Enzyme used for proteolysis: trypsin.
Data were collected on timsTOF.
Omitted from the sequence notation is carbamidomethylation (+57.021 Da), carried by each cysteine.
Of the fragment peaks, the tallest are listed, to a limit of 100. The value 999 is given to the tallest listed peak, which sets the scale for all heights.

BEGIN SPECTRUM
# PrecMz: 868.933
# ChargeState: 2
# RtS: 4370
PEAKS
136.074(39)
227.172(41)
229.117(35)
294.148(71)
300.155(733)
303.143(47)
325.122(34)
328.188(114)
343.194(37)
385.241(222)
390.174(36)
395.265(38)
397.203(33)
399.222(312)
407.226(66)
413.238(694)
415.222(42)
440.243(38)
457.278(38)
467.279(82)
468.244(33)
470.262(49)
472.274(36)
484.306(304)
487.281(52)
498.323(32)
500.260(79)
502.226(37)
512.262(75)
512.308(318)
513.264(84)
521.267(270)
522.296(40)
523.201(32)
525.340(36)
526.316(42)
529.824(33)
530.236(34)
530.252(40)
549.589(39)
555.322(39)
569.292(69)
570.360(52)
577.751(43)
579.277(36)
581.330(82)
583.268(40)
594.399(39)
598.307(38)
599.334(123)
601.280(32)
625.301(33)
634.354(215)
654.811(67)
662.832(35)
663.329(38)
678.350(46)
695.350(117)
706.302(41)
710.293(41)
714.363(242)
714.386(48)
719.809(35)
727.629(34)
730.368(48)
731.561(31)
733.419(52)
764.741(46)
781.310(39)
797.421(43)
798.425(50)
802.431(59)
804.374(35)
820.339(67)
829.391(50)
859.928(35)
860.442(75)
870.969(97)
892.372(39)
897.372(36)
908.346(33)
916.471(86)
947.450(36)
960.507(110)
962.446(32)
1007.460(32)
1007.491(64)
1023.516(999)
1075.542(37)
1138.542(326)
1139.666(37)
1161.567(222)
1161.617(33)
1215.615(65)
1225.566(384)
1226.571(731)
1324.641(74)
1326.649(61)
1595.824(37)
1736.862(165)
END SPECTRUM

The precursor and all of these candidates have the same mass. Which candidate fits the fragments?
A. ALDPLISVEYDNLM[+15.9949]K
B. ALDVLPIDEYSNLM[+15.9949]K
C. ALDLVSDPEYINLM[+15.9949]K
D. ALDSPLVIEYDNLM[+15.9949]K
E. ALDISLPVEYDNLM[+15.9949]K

Choice C (ALDLVSDPEYINLM[+15.9949]K). How many b and y ions does each candidate match? 5 for A, 7 for B, 16 for C, 4 for D and 7 for E.

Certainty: 0.99
Ion assignments:
294.148  y2
407.226  y3
521.267  y4
634.354  y5
797.421  y6
1023.516  y8
512.262  y8++
1138.542  y9
1225.566  y10
1324.641  y11
662.832  y11++
300.155  b3
413.238  b4
512.308  b5
599.334  b6
714.363  b7
457.278  y4-CH4SO
570.360  y5-CH4SO
733.419  y6-CH4SO
581.330  b6-H2O
385.241  a4
859.928  parent-H2O++
860.442  parent-NH3++
1736.862  parent
229.117  internal-LD
328.188  internal-DLV
136.074  immonium Y
663.329  y11++ isotope